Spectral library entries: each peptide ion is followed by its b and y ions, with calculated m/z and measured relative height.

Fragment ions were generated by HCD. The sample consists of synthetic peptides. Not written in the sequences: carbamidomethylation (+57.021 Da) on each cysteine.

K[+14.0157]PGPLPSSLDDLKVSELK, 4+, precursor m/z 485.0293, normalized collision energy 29
<peaks>
(507.3289,100.0) b5
(297.1921,61.0) b3
(240.1707,60.0) b2
(667.3641,59.0) y12^2
(715.8905,58.0) y13^2
(477.5961,45.0) y13^3
(623.8481,40.0) y11^2
(260.1969,31.0) y2
(394.2449,25.0) b4
(408.7631,24.0) y7^2
(575.3399,23.0) y5
(476.2715,14.0) y4
(703.4349,13.0) y6
(523.7900,12.0) y9^2
(580.3321,12.0) y10^2
(1046.5729,12.0) y9
(147.1128,11.0) y1
(197.6261,9.0) b4^2
(816.5189,6.0) y7
(931.5459,6.0) y8
(352.2211,5.0) y6^2
(302.6945,2.0) b6^2
(778.4457,2.0) b8
(1159.6569,2.0) y10
(1246.6890,2.0) y11
(1333.7209,2.0) y12
(254.1681,1.0) b5^2
</peaks>

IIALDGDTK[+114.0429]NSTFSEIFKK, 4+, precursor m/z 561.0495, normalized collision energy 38
<peaks>
(751.4349,100.0) y6
(227.1754,99.0) b2
(422.2762,89.0) y3
(275.2078,71.0) y2
(898.5033,62.0) y7
(535.3602,51.0) y4
(1200.6259,50.0) y10
(147.1128,41.0) y1
(1086.5830,40.0) y9
(298.2125,34.0) b3
(915.9471,34.0) y15^2
(999.5510,28.0) y8
(664.4028,27.0) y5
(910.4573,19.0) b16^2
(721.8856,18.0) y11^2
(772.4094,17.0) y12^2
(858.4336,17.0) y14^2
(376.2211,6.0) y6^2
(500.2791,5.0) y8^2
</peaks>

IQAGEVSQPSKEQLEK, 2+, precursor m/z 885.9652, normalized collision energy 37
<peaks>
(958.5204,100.0) y8
(242.1499,80.0) b2
(313.1870,43.0) b3
(1173.6110,34.0) y10
(646.3406,19.0) y5
(1529.7805,17.0) y14
(517.2980,15.0) y4
(147.1128,12.0) y1
(774.4356,11.0) y6
(276.1554,10.0) y2
(389.2395,10.0) y3
(1272.6794,10.0) y11
(1458.7434,9.0) y13
(861.4677,8.0) y7
(813.4101,7.0) b8
(370.2085,5.0) b4
(1401.7220,5.0) y12
(598.3195,4.0) b6
(1254.6324,4.0) b12
(479.7638,3.0) y8^2
(636.8433,3.0) y11^2
(685.3515,3.0) b7
(1086.5790,3.0) y9
(587.3091,2.0) y10^2
(701.3646,2.0) y12^2
</peaks>

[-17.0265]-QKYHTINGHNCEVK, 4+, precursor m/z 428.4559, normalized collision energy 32
<peaks>
(147.1128,100.0) y1
(246.1812,73.0) y2
(540.2565,50.0) b4
(649.2974,47.0) y5
(436.8753,43.0) y11^3
(479.2140,38.0) y8^2
(270.6319,37.0) b4^2
(588.7809,31.0) b10^2
(535.2545,27.0) y4
(392.8564,25.0) b10^3
(240.1343,23.0) b2
(393.6818,18.0) y6^2
(422.1925,18.0) y7^2
(586.2798,17.0) y10^2
(641.3042,17.0) b5
(531.7594,16.0) b9^2
(668.7962,15.0) b11^2
(321.1557,14.0) b5^2
(403.1976,14.0) b3
(446.1999,14.0) b11^3
(463.2299,14.0) b8^2
(535.7560,12.0) y9^2
(654.8093,12.0) y11^2
(733.3175,11.0) b12^2
(957.4207,11.0) y8
(843.3777,10.0) y7
(375.2238,7.0) y3
(489.2141,7.0) b12^3
(754.3882,7.0) b6
(354.8420,6.0) b9^3
</peaks>

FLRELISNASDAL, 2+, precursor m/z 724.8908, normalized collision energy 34
<peaks>
(772.4716,100.0) b6
(659.3875,56.0) b5
(1246.6426,54.0) b11
(973.5466,51.0) b8
(203.1390,43.0) y2
(859.5036,35.0) b7
(132.1019,32.0) y1
(522.7955,24.0) b9^2
(1044.5836,22.0) b9
(1131.6157,16.0) b10
(417.2609,13.0) b3
(546.3035,13.0) b4
(487.2769,12.0) b8^2
(1317.6797,9.0) b12
(386.7394,5.0) b6^2
(261.1598,3.0) b2
(318.1660,3.0) y3
(430.2554,3.0) b7^2
(566.3115,3.0) b10^2
(1188.6219,3.0) y11
(405.1980,2.0) y4
</peaks>

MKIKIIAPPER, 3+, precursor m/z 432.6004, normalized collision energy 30
<peaks>
(498.2671,100.0) y4
(401.2143,58.0) y3
(249.6372,54.0) y4^2
(569.3042,40.0) y5
(682.3882,19.0) y6
(175.1190,12.0) y1
(795.4723,12.0) y7
(798.5270,10.0) b7
(582.8768,9.0) y10^2
(614.4058,9.0) b5
(260.1427,7.0) b2
(373.2268,7.0) b3
(462.2873,5.0) y8^2
(501.3217,4.0) b4
(307.7065,3.0) b5^2
(364.2486,3.0) b6^2
(399.7671,3.0) b7^2
(518.8293,3.0) y9^2
(727.4899,3.0) b6
(285.1557,2.0) y5^2
(304.1616,2.0) y2
(923.5673,2.0) y8
(201.1108,1.0) y3^2
(448.2935,1.0) b8^2
</peaks>

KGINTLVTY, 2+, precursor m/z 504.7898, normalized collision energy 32
<peaks>
(182.0812,100.0) y1
(283.1288,87.0) y2
(726.4509,66.0) b7
(627.3824,44.0) b6
(514.2984,26.0) b5
(827.4985,19.0) b8
(414.2529,8.0) b8^2
(413.2507,7.0) b4
(299.2078,6.0) b3
(314.1949,4.0) b6^2
</peaks>

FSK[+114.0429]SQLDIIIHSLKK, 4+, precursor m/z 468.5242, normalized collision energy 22
<peaks>
(533.8346,100.0) y9^2
(590.3766,58.0) y10^2
(476.3211,34.0) y8^2
(575.3403,22.0) y14^3
(419.7791,18.0) y7^2
(692.3362,17.0) b5
(546.3297,15.0) y13^3
(346.6718,14.0) b5^2
(393.9202,11.0) y10^3
(403.2138,9.0) b6^2
(460.7272,9.0) b7^2
(235.1077,7.0) b2
(147.1128,6.0) y1
(612.3828,6.0) y5
(725.4669,6.0) y6
(356.2255,4.0) y9^3
(475.3239,4.0) y4
(477.2456,4.0) b3
(697.9219,4.0) y12^2
(838.5509,4.0) y7
(282.6425,3.0) b4^2
(654.4059,3.0) y11^2
(920.4472,3.0) b7
(306.6950,2.0) y5^2
(363.2371,2.0) y6^2
(564.2776,2.0) b4
</peaks>

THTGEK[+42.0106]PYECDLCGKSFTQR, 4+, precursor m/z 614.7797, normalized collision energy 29
<peaks>
(880.8902,100.0) y14^2
(750.8322,87.0) y12^2
(696.3311,80.0) b6
(543.2485,72.0) b9^2
(686.3109,70.0) y11^2
(587.5959,55.0) y14^3
(832.3638,44.0) y13^2
(348.6692,35.0) b6^2
(239.1139,29.0) b2
(638.3256,29.0) y5
(548.7820,22.0) y9^2
(526.2256,21.0) b5
(606.2955,19.0) y10^2
(983.4727,19.0) y8
(823.4421,18.0) y7
(687.3119,17.0) y16^3
(492.2400,14.0) y8^2
(397.1956,13.0) b7^2
(340.1616,10.0) b3
(551.2936,8.0) y4
(644.2977,8.0) y15^3
(404.2252,6.0) y3
(175.1190,5.0) y1
(956.4472,5.0) b8
(1211.5837,4.0) y10
</peaks>